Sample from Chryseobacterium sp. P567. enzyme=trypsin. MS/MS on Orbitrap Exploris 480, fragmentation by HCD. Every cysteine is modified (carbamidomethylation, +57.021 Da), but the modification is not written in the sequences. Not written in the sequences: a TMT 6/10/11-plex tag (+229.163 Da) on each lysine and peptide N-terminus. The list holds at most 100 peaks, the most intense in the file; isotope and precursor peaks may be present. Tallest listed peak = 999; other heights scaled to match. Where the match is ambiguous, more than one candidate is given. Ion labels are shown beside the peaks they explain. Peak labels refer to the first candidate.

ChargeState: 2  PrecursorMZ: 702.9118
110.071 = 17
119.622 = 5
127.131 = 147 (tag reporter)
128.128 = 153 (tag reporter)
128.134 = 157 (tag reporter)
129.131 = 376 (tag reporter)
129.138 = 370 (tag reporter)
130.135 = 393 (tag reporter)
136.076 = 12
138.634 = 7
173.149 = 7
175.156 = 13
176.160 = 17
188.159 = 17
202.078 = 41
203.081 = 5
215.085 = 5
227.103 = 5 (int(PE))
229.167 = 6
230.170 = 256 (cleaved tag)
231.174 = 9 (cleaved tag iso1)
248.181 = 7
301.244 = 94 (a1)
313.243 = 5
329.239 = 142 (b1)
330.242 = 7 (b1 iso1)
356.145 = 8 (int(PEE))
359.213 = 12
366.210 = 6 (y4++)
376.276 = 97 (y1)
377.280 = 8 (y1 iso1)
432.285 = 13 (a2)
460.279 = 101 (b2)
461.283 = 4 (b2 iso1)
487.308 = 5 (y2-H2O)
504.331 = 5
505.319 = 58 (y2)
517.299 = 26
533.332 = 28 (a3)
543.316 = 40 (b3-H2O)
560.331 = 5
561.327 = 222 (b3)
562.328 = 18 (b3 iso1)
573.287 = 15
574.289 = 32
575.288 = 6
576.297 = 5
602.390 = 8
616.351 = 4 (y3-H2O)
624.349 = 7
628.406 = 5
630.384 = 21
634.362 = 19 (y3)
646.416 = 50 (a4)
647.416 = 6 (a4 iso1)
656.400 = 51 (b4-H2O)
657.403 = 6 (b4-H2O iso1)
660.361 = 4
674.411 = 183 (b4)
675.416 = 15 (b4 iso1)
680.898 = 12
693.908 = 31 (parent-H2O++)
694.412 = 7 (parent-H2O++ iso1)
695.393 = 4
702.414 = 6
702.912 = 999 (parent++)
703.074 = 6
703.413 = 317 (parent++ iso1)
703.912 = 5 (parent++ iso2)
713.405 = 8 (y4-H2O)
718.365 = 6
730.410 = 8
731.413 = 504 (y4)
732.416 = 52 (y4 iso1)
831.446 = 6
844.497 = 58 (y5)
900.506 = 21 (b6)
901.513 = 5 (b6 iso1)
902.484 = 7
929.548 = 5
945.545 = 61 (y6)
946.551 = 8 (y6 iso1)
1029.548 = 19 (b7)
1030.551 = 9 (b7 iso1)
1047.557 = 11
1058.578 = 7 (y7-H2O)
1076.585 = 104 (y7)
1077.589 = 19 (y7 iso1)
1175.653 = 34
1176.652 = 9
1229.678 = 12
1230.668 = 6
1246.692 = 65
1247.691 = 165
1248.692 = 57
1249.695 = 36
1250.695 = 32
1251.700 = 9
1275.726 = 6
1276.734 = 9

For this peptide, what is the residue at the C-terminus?
K, that is, lysine.

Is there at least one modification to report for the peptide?
Negative.

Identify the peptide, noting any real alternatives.
VMTIPEEK - very strong, 99%

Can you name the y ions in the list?
y1, y2, y3, y4, y5, y6 and y7.

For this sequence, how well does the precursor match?
m/z calculated: 702.9123. Resulting error: -0.7 ppm.

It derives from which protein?
DEAD/DEAH box helicase (EG352_22100, A0AAD1DXQ8, Chryseobacterium indologenes), residues 206 to 213 (not unique: other genes encoding it, 1).